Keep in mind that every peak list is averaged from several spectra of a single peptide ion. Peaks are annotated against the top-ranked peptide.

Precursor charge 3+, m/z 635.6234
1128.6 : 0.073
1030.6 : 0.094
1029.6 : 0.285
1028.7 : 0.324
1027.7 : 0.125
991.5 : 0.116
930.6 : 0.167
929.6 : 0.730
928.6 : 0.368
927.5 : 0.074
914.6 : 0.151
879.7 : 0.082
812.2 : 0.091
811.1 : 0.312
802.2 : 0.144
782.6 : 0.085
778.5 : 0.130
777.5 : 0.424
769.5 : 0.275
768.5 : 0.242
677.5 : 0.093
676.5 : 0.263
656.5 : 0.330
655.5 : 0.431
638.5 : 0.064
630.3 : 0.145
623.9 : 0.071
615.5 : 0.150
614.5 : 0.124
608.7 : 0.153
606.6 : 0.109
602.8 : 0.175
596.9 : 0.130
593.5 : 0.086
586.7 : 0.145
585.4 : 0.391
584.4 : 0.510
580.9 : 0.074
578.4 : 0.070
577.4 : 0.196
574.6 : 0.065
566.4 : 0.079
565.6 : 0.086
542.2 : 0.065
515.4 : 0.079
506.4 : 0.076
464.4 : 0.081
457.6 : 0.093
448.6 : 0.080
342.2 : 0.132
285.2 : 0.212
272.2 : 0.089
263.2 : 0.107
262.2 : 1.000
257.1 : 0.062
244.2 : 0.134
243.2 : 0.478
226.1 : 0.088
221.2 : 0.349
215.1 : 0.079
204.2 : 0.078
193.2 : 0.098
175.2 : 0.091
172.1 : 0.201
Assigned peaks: 175.2: y1, 215.1: b4(2+), 257.1: a2, 262.2: y2, 285.2: b2, 342.2: b3, 464.4: y4, 506.4: y9-H2O(2+), 515.4: y9(2+), 577.4: y5, 578.4: y5 M+1, 615.5: b11(2+), 630.3: b6, 638.5: y11(2+), 676.5: y6, 677.5: y6 M+1, 777.5: y7, 778.5: y7 M+1, 782.6: y14(2+), 811.1: y15(2+), 879.7: y16(2+), 914.6: y8, 991.5: b9
Best candidate: M[Oxidation]HGSSNFVDHTVLSDSR [0.99]
Chemical formula: C78H121N25O29S
Share of listed intensity explained: 34%
Order not fixed by the main ion series: S5-N6, F7-V8, S14-D15

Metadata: The analysed material came from Zea mays. Fragmentation type: HCD. Fragment masses are of low resolution, good to about 0.5 m/z.